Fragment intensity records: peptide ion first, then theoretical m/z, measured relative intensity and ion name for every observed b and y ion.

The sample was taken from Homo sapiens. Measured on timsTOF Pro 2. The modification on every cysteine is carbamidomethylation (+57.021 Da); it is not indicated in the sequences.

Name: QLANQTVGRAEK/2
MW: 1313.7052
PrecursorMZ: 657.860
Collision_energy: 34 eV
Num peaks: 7
313.187 100 b3
560.315 65 y5
659.383 64 y6
760.431 50 y7
888.490 91 y8
1002.533 54 y9
1073.570 46 y10

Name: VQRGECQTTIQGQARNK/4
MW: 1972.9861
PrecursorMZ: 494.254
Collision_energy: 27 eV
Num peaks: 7
365.669 100 b6++
488.294 48 y4
508.286 71 y9++
570.299 35 b5
673.374 24 y6
914.517 34 y8
1116.612 21 y10

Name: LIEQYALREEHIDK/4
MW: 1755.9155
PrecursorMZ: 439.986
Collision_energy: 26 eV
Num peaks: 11
262.140 35 y2
375.224 72 y3
463.738 93 y7++
512.283 23 y4
520.280 98 y8++
555.799 76 y9++
637.330 100 y10++
641.325 94 y5
701.360 74 y11++
718.377 94 b6
765.881 78 y12++

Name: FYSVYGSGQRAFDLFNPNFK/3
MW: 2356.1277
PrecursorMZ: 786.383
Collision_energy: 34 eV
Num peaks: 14
311.139 21 b2
398.171 26 b3
497.239 24 b4
505.277 35 y4
619.320 20 y5
682.325 22 b12++
748.886 27 y12++
766.388 19 y6
849.423 27 y15++
930.955 40 y16++
980.489 27 y17++
994.499 15 y8
1024.005 100 y18++
1105.537 31 y19++

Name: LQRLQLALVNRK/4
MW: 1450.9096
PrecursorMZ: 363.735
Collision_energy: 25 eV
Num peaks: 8
398.251 84 b3
516.325 49 y4
518.337 34 b9++
629.409 77 y5
639.394 100 b5
700.446 49 y6
813.531 35 y7
823.515 86 b7

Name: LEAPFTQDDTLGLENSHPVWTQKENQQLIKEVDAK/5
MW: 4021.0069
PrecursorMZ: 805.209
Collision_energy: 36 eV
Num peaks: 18
243.134 51 b2
314.171 100 b3
558.292 31 b5
561.288 32 y5
659.340 41 b6
689.383 51 y6
707.880 44 y12++
771.928 67 y13++
787.398 88 b7
802.467 36 y7
902.425 29 b8
915.551 21 y8
979.521 49 y16++
1077.581 41 y18++
1118.500 71 b10
1126.037 45 b20++
1171.668 11 y10
1288.606 21 b12

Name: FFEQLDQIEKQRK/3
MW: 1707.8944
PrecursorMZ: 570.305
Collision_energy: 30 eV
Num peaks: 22
295.144 39 b2
303.214 43 y2
424.187 45 b3
431.272 7 y3
465.280 29 y7++
522.793 23 y8++
552.245 22 b4
559.367 91 y4
579.336 38 y9++
639.822 38 b10++
643.365 28 y10++
665.329 39 b5
688.410 41 y5
703.851 38 b11++
707.886 61 y11++
781.420 100 y12++
781.902 27 b12++
801.494 33 y6
929.553 27 y7
1021.499 8 b8
1044.580 28 y8
1157.664 40 y9